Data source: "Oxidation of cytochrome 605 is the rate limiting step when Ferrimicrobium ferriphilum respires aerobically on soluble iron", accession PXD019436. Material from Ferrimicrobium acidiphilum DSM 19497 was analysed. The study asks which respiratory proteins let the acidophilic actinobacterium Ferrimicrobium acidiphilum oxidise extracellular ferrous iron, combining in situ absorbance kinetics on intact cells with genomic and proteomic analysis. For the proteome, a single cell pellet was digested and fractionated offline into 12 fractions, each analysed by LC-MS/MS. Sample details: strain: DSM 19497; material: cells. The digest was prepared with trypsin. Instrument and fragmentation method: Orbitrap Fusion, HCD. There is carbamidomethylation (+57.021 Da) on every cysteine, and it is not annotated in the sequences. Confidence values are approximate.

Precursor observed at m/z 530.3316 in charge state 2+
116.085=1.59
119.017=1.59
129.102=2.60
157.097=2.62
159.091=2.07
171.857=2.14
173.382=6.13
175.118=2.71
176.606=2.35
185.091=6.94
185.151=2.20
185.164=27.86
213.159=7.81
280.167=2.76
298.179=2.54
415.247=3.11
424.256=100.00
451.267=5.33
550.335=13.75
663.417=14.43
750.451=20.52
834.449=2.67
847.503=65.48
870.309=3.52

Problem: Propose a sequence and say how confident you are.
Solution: LVPSLVIYR - near certain, 99%

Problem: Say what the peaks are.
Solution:
424.26 → y7++
847.50 → y7+
185.16 → a2+
750.45 → y6+
663.42 → y5+
550.34 → y4+
213.16 → b2+
185.09 → internal-PS
451.27 → y3+
415.25 → y7-H2O++
175.12 → y1+
157.10 → internal-PS-CO

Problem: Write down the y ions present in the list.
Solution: y1, y3, y4, y5, y6 and y7.

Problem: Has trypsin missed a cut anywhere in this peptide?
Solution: There are none.

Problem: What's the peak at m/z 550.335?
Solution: Identity of m/z 550.335: y4+ - the last 4 residues (VIYR), charge 1+.